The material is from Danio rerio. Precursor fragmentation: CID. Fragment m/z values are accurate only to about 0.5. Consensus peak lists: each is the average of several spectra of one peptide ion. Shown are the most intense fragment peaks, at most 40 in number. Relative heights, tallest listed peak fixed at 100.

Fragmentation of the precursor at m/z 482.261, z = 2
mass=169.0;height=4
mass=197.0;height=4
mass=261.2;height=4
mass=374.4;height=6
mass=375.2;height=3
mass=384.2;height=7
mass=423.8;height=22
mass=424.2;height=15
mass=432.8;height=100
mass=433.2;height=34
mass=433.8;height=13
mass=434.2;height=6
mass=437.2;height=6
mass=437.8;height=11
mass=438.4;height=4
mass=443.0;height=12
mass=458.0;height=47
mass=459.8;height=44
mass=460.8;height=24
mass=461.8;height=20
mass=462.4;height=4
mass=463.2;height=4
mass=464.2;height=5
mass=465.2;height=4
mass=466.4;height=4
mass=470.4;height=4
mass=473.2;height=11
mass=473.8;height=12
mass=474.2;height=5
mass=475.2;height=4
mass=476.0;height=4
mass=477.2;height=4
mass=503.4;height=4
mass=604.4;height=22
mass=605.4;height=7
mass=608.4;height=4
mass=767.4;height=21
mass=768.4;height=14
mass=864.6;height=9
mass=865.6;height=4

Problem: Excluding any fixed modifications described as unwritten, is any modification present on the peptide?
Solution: No.

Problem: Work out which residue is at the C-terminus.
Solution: K, that is, lysine.

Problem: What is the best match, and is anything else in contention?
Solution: VPYTELGGK
ID confidence: 0.98

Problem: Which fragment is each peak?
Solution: b2 (197.0) | y3 (261.2) | y4 (374.4) | y8-18(2+) (423.8) | y8(2+) (432.8) | parent-18(2+) (473.2) | y5 (503.4) | y6 (604.4) | y6+i (605.4) | y7 (767.4) | y8 (864.6) | y8+i (865.6)

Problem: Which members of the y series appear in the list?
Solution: y3, y4, y5, y6, y7 and y8.